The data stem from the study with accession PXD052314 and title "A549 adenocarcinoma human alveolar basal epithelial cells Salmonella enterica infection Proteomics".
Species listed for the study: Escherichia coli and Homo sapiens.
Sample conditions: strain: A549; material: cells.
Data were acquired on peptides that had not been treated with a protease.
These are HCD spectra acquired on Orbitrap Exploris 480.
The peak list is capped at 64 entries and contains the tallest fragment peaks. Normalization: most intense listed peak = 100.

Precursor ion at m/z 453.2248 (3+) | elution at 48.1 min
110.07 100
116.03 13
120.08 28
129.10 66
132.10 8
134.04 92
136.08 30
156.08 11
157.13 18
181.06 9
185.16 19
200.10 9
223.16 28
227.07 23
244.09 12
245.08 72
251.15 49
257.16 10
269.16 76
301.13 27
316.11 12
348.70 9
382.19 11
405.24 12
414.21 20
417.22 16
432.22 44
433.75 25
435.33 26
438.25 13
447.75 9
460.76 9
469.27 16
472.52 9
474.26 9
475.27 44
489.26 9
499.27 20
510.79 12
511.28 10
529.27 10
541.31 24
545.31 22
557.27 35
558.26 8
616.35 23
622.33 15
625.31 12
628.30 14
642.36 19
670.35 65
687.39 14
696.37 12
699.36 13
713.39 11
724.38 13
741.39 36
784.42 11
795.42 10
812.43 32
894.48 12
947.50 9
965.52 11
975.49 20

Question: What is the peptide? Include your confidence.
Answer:
1. HLMKDVLGMAQD, very strong, 99%

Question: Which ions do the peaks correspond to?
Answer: 110.07 (imm. H), 134.04 (y1), 245.08 (y2-17), 251.15 (b2), 223.16 (a2), 724.38 (b6), 116.03 (y1-18), 244.09 (y2-18), 625.31 (b5), 894.48 (b8), 316.11 (y3-17), 382.19 (b3), 447.75 (b8(2+))

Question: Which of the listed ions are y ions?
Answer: y1.